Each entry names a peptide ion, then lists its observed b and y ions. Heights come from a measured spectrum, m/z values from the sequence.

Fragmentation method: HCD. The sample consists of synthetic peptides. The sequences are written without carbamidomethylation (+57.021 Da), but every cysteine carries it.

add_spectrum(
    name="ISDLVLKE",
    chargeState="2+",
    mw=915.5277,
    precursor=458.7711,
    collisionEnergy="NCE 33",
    mzs=[148.06, 201.12, 276.16, 316.15, 389.24, 429.23, 488.31, 528.30, 601.39, 716.42, 803.45],
    intensities=[10, 44, 89, 100, 67, 13, 23, 25, 21, 33, 98],
    ann=["y1", "b2", "y2", "b3", "y3", "b4", "y4", "b5", "y5", "y6", "y7"]
)

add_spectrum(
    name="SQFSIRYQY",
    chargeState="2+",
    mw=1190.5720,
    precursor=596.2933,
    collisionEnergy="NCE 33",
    mzs=[182.08, 216.10, 310.14, 363.17, 450.20, 629.30, 719.38, 742.39, 829.42, 882.45, 976.49, 1010.51],
    intensities=[7, 60, 2, 5, 1, 13, 6, 14, 55, 3, 100, 3],
    ann=["y1", "b2", "y2", "b3", "b4", "y4", "b6", "y5", "y6", "b7", "y7", "b8"]
)

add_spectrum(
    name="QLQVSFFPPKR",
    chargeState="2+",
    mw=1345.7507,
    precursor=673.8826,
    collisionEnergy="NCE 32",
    mzs=[175.12, 242.15, 303.21, 322.70, 370.21, 400.27, 439.75, 469.28, 489.28, 497.32, 553.31, 609.85, 644.39, 703.38, 791.46, 878.49, 977.56, 1105.62, 1218.70],
    intensities=[20, 25, 1, 1, 27, 10, 4, 3, 3, 86, 4, 3, 33, 1, 32, 100, 54, 51, 4],
    ann=["y1", "b2", "y2", "y5++", "b3", "y3", "y7++", "b4", "y8++", "y4", "y9++", "y10++", "y5", "b6", "y6", "y7", "y8", "y9", "y10"]
)

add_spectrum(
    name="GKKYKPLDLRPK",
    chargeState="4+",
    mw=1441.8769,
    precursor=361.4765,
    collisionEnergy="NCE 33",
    mzs=[147.11, 186.12, 244.17, 257.18, 280.18, 303.19, 314.22, 314.69, 351.72, 371.23, 400.27, 400.58, 408.26, 419.76, 419.93, 465.77, 477.28, 483.81, 513.35, 565.34, 605.38, 628.38, 629.39, 741.46, 838.51],
    intensities=[13, 21, 29, 100, 10, 15, 7, 4, 4, 8, 33, 3, 4, 28, 2, 6, 14, 3, 46, 3, 4, 48, 15, 24, 12],
    ann=["y1", "b2", "y2", "y4++", "y7+++", "b5++", "b3", "y5++", "b6++", "y6++", "y3", "b10+++", "b7++", "y7++", "y10+++", "b8++", "b4", "y8++", "y4", "y9++", "b5", "y5", "y10++", "y6", "y7"]
)

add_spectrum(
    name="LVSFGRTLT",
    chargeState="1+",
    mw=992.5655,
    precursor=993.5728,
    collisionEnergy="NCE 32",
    mzs=[213.16, 300.19, 504.28, 547.32, 660.38, 694.39, 761.43, 781.42, 874.51],
    intensities=[23, 29, 7, 12, 100, 11, 48, 17, 65],
    ann=["b2", "b3", "b5", "y5", "b6", "y6", "b7", "y7", "b8"]
)

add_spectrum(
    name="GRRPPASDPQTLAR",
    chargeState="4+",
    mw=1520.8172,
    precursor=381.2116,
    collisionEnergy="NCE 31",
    mzs=[175.12, 246.16, 318.19, 359.24, 361.71, 419.22, 460.29, 467.75, 531.78, 588.35],
    intensities=[9, 11, 1, 11, 3, 100, 18, 5, 4, 1],
    ann=["y1", "y2", "b6++", "y3", "b7++", "b8++", "y4", "b9++", "b10++", "y5"]
)

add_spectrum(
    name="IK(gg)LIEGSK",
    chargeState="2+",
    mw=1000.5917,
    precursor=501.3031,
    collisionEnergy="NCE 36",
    mzs=[147.11, 234.14, 291.17, 356.23, 420.21, 444.76, 469.31, 533.29, 582.40, 646.38, 711.44, 888.51],
    intensities=[19, 13, 42, 16, 46, 6, 17, 40, 2, 100, 2, 43],
    ann=["y1", "y2", "y3", "b2", "y4", "y7++", "b3", "y5", "b4", "y6", "b5", "y7"]
)

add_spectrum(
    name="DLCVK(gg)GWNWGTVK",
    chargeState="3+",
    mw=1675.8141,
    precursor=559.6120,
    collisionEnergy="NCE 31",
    mzs=[147.11, 229.12, 246.18, 295.67, 347.23, 352.69, 389.15, 404.25, 445.73, 488.22, 590.33, 595.31, 644.84, 704.37, 724.86, 730.36, 787.38, 890.45, 947.47, 973.46, 1189.61],
    intensities=[20, 39, 12, 2, 8, 2, 39, 51, 2, 6, 54, 62, 33, 63, 59, 6, 4, 19, 100, 3, 25],
    ann=["y1", "b2", "y2", "y5++", "y3", "y6++", "b3", "y4", "y7++", "b4", "y5", "y9++", "y10++", "y6", "y11++", "b5", "b6", "y7", "y8", "b7", "y9"]
)

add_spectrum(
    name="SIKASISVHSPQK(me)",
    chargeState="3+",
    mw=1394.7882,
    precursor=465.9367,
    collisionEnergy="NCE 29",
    mzs=[161.13, 201.12, 305.67, 355.20, 386.24, 398.72, 400.26, 455.26, 462.27, 473.27, 487.29, 498.78, 505.79, 534.30, 610.33, 687.40, 709.40, 796.43, 909.52, 996.55, 1067.58],
    intensities=[17, 36, 62, 13, 52, 20, 16, 19, 6, 89, 14, 49, 4, 100, 70, 15, 20, 48, 5, 18, 11],
    ann=["y1", "b2", "y5++", "y6++", "y3", "y7++", "b4", "y8++", "b9++", "y4", "b5", "y9++", "b10++", "y10++", "y5", "b7", "y6", "y7", "y8", "y9", "y10"]
)

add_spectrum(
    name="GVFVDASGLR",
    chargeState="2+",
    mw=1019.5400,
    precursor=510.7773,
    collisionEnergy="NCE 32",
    mzs=[157.10, 175.12, 304.17, 345.22, 403.23, 432.26, 432.73, 503.29, 618.32, 717.39, 864.46],
    intensities=[11, 4, 24, 4, 1, 10, 2, 29, 100, 43, 34],
    ann=["b2", "y1", "b3", "y3", "b4", "y4", "y8++", "y5", "y6", "y7", "y8"]
)

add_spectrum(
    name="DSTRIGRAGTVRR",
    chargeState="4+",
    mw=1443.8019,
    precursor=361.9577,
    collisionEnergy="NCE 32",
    mzs=[175.12, 203.07, 215.65, 272.50, 291.51, 294.68, 329.21, 330.20, 393.71, 414.92, 424.24, 436.76, 443.93, 460.22, 493.30, 508.27],
    intensities=[100, 8, 3, 2, 14, 8, 39, 38, 6, 9, 30, 12, 6, 5, 11, 6],
    ann=["y1", "b2", "y3++", "y7+++", "y8+++", "y5++", "y9+++", "y6++", "b7++", "y11+++", "b12+++", "y8++", "y12+++", "b4", "y9++", "b10++"]
)